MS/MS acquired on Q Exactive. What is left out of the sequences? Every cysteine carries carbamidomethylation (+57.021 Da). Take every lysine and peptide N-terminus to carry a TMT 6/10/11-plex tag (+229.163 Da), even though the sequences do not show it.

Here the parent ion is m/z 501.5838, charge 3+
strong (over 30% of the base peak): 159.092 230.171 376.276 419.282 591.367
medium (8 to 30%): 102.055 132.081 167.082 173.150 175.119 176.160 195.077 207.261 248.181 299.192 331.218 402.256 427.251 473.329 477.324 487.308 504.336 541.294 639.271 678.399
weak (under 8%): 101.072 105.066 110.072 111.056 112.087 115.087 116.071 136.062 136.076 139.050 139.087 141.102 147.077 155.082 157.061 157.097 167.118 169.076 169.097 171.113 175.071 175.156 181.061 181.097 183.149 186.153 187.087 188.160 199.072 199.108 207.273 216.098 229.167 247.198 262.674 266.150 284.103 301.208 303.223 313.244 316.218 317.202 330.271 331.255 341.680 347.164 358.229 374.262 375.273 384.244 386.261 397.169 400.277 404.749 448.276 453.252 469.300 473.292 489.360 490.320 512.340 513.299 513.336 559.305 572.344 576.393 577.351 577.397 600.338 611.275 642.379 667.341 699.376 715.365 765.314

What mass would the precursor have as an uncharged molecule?
First m/z − 1.00728, then × 3: 1501.730 Da.

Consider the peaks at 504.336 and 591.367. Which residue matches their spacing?
The difference is 87.031, which corresponds to serine (S), residue mass 87.032.

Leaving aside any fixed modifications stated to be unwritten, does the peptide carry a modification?
Yes. The peptide carries the following: phosphorylation on S1.

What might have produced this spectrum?
S(+79.97)QNWSSQK
Match confidence: 0.99
Competing matches: none in contention

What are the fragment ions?
230.171 -> intact tag | 159.092 -> imm(W) | 376.276 -> y1 | 591.367 -> y3 | 639.271 -> b3 | 541.294 -> b3-98 | 487.308 -> y2-17 | 504.336 -> y2 | 678.399 -> y4 | 427.251 -> b2-98 | 101.072 -> imm(Q) | 611.275 -> a3 | 397.169 -> b1

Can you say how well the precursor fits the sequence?
The calculated value is m/z 501.5850, and the resulting error is -2.4 ppm.

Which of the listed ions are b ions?
b1 and b3.

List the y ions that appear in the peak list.
y1, y2, y3 and y4.